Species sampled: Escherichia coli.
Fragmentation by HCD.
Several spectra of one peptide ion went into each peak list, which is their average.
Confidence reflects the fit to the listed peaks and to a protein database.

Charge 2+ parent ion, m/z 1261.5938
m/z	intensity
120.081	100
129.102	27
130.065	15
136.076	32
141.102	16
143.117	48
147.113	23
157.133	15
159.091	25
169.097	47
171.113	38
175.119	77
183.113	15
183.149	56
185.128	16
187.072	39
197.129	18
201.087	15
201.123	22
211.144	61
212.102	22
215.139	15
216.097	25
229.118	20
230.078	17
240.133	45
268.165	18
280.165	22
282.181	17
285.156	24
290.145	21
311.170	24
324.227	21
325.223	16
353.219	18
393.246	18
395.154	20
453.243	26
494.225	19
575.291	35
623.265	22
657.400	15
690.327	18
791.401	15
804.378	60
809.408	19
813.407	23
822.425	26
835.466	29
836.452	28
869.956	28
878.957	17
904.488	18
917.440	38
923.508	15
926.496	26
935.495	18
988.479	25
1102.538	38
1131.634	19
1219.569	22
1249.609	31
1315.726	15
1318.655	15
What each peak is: Imm-F at 120.081, y1 at 175.119, y6 at 804.378, a2 at 143.117, y7 at 917.440, b2 at 171.113, y9 at 1102.538, y4 at 575.291, y10 at 1249.609, b5 at 453.243, Imm-W at 159.091, y8 at 988.479, b3 at 285.156, int(VNP) at 311.170, y2 at 290.145, y5 at 690.327, int(PAV) at 268.165
Candidate: AVNPAVMM(+15.99)NDTLFNALNDWVDR (prob. 0.60); else AVNPAVM(+15.99)MNDTLFNALNDWVDR (prob. 0.40)
These differ only in where the modification sits.
From protein: N-succinylarginine dihydrolase (astB, P76216)